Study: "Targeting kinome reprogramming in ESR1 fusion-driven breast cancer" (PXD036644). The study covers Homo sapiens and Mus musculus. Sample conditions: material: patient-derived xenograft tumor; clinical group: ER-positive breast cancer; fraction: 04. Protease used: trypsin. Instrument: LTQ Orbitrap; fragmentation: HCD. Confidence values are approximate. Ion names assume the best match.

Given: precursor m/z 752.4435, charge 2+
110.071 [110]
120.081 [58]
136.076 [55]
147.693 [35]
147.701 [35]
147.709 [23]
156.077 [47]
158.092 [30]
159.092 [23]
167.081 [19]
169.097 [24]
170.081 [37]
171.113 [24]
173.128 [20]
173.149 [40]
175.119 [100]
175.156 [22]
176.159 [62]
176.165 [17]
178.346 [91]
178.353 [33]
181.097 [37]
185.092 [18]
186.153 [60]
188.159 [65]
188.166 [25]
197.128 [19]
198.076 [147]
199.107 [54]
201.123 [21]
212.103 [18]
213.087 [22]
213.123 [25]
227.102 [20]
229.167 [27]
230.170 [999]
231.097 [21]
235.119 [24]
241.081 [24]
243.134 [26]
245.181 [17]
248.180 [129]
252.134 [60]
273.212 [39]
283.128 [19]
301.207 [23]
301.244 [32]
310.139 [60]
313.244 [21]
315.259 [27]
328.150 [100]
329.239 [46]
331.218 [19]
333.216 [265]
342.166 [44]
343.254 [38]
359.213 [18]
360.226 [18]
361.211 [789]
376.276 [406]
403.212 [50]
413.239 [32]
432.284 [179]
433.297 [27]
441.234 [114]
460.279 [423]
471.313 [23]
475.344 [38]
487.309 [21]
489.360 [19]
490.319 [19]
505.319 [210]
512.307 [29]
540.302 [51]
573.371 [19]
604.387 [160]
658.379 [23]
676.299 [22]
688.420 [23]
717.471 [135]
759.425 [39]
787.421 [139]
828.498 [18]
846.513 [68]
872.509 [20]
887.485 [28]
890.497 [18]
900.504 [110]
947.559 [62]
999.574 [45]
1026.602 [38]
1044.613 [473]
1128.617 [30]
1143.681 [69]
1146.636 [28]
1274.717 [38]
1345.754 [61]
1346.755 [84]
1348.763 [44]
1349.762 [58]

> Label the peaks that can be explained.
- tag ion, 230.170
- b1, 361.211
- y7, 1044.613
- b2, 460.279
- y1, 376.276
- a1, 333.216
- y2, 505.319
- a2, 432.284
- y3, 604.387
- b5, 787.421
- y4, 717.471
- internal PTEL, 441.234
- b6, 900.504
- internal PTE, 328.150
- y8, 1143.681
- y5, 846.513
- y6, 947.559
- internal PTE-H2O, 310.139
- internal PT, 199.107
- internal PTELV, 540.302
- b7, 999.574
- a5, 759.425
- y7-H2O, 1026.602
- internal PT-H2O, 181.097
- b8, 1128.617
- internal EL, 243.134
- internal PT-CO, 171.113
- b4, 658.379
- internal TE-H2O, 213.087
- y2-H2O, 487.309
- internal TE, 231.097
- a6, 872.509
- internal VP, 197.128
- y5-H2O, 828.498

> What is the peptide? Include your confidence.
(+229.16)-MVPTELVEK(+229.16) - 0.99

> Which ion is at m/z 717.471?
Peak at m/z 717.471, assigned y4: the last 4 residues (LVEK), charge 1+.

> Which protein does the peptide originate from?
Lysine-specific demethylase 5A (KDM5A, P29375, Homo sapiens), residues 384 to 392 (not unique: other genes encoding it, 6).

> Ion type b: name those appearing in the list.
b1, b2, b4, b5, b6, b7 and b8.